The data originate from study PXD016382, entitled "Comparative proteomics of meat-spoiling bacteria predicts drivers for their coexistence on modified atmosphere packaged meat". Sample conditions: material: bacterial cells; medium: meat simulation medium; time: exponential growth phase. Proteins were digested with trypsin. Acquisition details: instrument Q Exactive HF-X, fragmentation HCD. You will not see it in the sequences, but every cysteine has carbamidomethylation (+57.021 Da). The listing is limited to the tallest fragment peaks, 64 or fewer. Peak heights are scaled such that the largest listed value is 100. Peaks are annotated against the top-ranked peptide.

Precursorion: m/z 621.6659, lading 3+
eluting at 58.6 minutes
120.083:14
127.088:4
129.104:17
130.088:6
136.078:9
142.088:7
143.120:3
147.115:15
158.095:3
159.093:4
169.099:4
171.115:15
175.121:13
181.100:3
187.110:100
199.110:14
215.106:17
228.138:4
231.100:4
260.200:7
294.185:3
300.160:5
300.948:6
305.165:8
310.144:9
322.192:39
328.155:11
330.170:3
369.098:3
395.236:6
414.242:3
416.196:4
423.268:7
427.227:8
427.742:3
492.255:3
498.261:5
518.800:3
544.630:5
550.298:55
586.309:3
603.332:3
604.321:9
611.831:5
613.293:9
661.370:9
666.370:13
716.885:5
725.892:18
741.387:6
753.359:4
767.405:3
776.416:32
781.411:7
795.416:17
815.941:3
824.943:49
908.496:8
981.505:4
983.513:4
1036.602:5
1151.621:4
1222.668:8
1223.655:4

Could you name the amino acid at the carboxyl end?
Lysine, written K.

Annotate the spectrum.
147.115	y1
260.200	y2
423.268	y3
666.370	y5
795.416	y6
908.496	y7
1036.602	y8
518.800	y8^2+
1151.621	y9
1222.668	y10
611.831	y10^2+
661.370	y11^2+
725.892	y12^2+
776.416	y13^2+
824.943	y14^2+
550.298	y14^3+
215.106	b2
129.104	y1-H2O
130.088	y1-NH3
716.885	y12-H2O^2+
767.405	y13-H2O^2+
815.941	y14-H2O^2+
187.110	a2
143.120	internal-VA-CO
171.115	internal-VA
181.100	internal-PT-H2O
199.110	internal-PT
231.100	internal-TE
300.160	internal-EVA
310.144	internal-PTE-H2O
328.155	internal-PTE
330.170	internal-TEV
414.242	internal-VADK
427.227	internal-VPTE
498.261	internal-PTEVA
613.293	internal-PTEVAD
136.078	imm Y
159.093	imm W

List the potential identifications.
DVPTEVADKIEGWYLK
Probability: 0.99
Not ruled out: none